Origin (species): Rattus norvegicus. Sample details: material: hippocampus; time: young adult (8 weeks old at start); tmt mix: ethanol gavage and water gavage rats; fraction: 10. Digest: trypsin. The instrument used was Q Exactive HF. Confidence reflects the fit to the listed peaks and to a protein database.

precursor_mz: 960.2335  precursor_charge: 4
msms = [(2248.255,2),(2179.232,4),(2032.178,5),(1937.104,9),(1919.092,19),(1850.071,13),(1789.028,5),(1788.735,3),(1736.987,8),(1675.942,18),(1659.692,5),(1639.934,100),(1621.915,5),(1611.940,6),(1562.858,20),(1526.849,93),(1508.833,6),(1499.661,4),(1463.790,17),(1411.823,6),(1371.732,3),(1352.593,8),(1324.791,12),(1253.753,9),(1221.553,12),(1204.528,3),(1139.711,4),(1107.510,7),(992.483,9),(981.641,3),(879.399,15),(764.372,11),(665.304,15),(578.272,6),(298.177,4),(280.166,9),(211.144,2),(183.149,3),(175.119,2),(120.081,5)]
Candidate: (tmtpro)-K(tmtpro)LMSANASDLPLSIEC(cam)FMNDIDVSGTMNR
Est. probability: 99%
Alternatives: none
Modified residues: a TMTpro tag on the N-terminus, a TMTpro tag on K1 and carbamidomethylation on C16 | Molecular formula: C150[13C]14H271N39[15N]4O53S4 | Monoisotopic mass: 3836.9066 Da | Precursor error: -0.5 ppm | Intensity explained: 87% | Bonds covered: 22 of 28 | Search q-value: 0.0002 | Protein's organism: Rattus norvegicus | Precursor neutral mass: 3836.905 Da | Order not fixed by the main ion series: K1-M3, S4-A5, G25-N28
Fragment annotation: immonium F (120.081), y1 (175.119), int LP-CO (183.149), int LP (211.144), int PLS-H2O (280.166), int PLS (298.177), y5 (578.272), y6 (665.304), y7 (764.372), y8 (879.399), b3 (981.641), y9 (992.483), y10 (1107.510), b5 (1139.711), y11-NH3 (1204.528), y11 (1221.553), b6 (1253.753), b7 (1324.791), y12 (1352.593), b8 (1411.823), y13 (1499.661), b9-H2O (1508.833), b9 (1526.849), a10 (1611.940), b10-H2O (1621.915), b10 (1639.934), y14 (1659.692), b11 (1736.987), y15 (1788.735), b12 (1850.071), b13-H2O (1919.092), b13 (1937.104), b14-H2O (2032.178), b15 (2179.232)